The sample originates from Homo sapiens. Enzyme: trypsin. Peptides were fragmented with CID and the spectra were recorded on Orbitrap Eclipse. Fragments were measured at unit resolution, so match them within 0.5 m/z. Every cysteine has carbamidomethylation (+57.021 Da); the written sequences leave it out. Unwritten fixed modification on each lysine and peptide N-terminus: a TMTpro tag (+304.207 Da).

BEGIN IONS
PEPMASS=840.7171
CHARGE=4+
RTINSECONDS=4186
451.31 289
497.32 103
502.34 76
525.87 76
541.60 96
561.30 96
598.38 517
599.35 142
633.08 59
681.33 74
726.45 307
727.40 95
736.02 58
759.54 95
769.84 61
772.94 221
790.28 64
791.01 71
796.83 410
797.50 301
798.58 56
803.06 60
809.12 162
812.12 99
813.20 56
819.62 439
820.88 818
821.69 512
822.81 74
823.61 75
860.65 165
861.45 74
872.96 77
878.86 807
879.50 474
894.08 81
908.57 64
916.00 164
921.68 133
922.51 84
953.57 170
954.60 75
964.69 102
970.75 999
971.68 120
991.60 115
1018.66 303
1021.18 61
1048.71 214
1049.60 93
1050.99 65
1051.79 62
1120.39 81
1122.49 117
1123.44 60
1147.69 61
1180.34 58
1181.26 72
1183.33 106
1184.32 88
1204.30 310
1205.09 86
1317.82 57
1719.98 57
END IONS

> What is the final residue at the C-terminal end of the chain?
Lysine (K).

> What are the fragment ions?
y1 +K 451.31; y2 +F 598.38; y3 +Q 726.45; y5 +NL 953.57; y8++ +PTI 633.08; y14++ 1120.39; y19+++ 894.08; b4 681.33; b7++ +LQA 497.32; b9++ +GA 561.30; b11++ +SK 820.88; b14++ +PDE 991.60; b17++ +NPT 1147.69; b18++ +I 1204.30; b20++ +NL 1317.82; y11-H2O++ 803.06; y11++ or b11-H2O++ 812.12; y12++ or b12-H2O++ 860.65; b15++ or y6-H2O 1048.71; y2 13C 599.35; y3 13C 727.40; y5 13C 954.60

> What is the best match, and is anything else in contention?
  GTMSLQAGASKPDENPTINLQFK | confident